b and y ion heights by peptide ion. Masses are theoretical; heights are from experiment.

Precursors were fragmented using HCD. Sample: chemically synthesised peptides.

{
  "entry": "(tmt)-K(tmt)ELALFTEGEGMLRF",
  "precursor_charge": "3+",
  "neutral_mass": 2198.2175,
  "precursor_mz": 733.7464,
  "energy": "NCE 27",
  "mz_values": [166.086,322.187,358.739,415.281,450.800,507.342,580.876,587.428,623.333,631.400,695.921,724.432,788.953,809.397,817.464,882.984,900.592,938.440,1039.488,1186.556,1299.640],
  "intensity_values": [0.06,0.05,0.35,0.42,0.67,1.00,0.94,0.08,0.40,0.41,0.72,0.26,0.48,0.42,0.26,0.10,0.07,0.29,0.32,0.24,0.09],
  "ann": ["y1","y2","b2++","b3++","b4++","b5++","b6++","b1","y5","b7++","b8++","b9++","b10++","y7","b11++","b12++","b4","y8","y9","y10","y11"]
}

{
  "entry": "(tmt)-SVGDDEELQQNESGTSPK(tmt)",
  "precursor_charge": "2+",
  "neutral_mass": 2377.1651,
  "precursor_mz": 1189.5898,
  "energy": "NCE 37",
  "mz_values": [317.202,376.276,416.271,473.328,560.361,588.319,661.408,703.346,718.430,805.462,832.389,934.504,961.431,1048.547,1074.515,1176.606,1202.574,1304.664,1330.632,1417.748,1444.675,1546.791,1573.718],
  "intensity_values": [0.31,0.20,0.19,1.00,0.27,0.40,0.08,0.46,0.16,0.21,0.15,0.08,0.31,0.10,0.17,0.06,0.12,0.04,0.04,0.03,0.02,0.02,0.01],
  "ann": ["b1","y1","b2","y2","y3","b4","y4","b5","y5","y6","b6","y7","b7","y8","b8","y9","b9","y10","b10","y11","b11","y12","b12"]
}

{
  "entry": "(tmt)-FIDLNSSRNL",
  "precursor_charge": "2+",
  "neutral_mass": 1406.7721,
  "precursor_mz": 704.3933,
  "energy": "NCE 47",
  "mz_values": [132.102,246.145,377.239,402.246,489.278,490.323,576.310,581.825,605.350,690.353,718.434,803.437,832.477,918.464,1006.541,1031.548],
  "intensity_values": [0.03,0.08,0.78,0.04,0.06,0.23,0.14,0.02,1.00,0.21,0.18,0.19,0.11,0.04,0.03,0.03],
  "ann": ["y1","y2","b1","y3","y4","b2","y5","b8++","b3","y6","b4","y7","b5","y8","b7","y9"]
}

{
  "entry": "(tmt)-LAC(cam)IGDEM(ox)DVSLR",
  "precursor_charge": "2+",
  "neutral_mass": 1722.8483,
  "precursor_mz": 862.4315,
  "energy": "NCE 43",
  "mz_values": [175.119,288.203,343.254,375.235,414.291,474.303,574.322,589.330,687.406,744.428,859.455,988.497],
  "intensity_values": [0.92,0.20,0.78,0.15,0.53,1.00,0.53,0.09,0.17,0.09,0.31,0.06],
  "ann": ["y1","y2","b1","y3","b2","y4","b3","y5","b4","b5","b6","b7"]
}

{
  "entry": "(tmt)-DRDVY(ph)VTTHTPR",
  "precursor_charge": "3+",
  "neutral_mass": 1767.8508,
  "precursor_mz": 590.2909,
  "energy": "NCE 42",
  "mz_values": [175.119,251.153,255.643,272.172,306.167,308.666,345.197,358.200,373.219,479.715,501.298,510.278,529.250,579.773,611.326,630.297,712.374,712.838,797.877,811.442,958.423],
  "intensity_values": [0.78,0.26,0.14,0.61,0.11,1.00,0.19,0.26,0.29,0.54,0.10,0.26,0.21,0.13,0.31,0.09,0.43,0.13,0.08,0.17,0.07],
  "ann": ["y1","b2++","y4++","y2","y5++","b3++","b1","b4++","y3","b5++","b2","y4","b6++","b7++","y5","b8++","y6","y11++","b11++","y7","b5"]
}